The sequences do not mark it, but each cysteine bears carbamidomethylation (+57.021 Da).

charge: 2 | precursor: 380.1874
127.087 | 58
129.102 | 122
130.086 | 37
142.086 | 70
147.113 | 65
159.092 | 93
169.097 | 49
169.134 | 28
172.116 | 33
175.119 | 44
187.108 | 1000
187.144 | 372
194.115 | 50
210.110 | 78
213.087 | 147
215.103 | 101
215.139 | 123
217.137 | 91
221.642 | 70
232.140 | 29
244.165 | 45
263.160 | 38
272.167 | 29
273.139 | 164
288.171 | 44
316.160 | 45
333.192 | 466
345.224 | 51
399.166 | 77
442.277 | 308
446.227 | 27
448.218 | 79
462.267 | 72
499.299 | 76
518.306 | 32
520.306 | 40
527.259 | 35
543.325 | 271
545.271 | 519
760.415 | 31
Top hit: DVPDWK, highly likely
Bonds covered: 4 of 5
From protein: NADH dehydrogenase [ubiquinone] 1 alpha subcomplex subunit 13 (NDUFA13, Q9P0J0)
Location: 100-105
Species: Homo sapiens
Precursor neutral mass: 758.360 Da
Order not shown by the fragments: D1-V2
Fragment annotation: y1-H2O = 129.10; y1-NH3 = 130.09; y1 = 147.11; immonium W = 159.09; a2 = 187.11; internal-PD = 213.09; b2 = 215.10; y4^2 = 273.14; y2 = 333.19; internal-PDW = 399.17; y3 = 448.22; y4-H2O = 527.26; y4 = 545.27

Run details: Material from Homo sapiens was analysed. Protease: trypsin. Precursor fragmentation: HCD.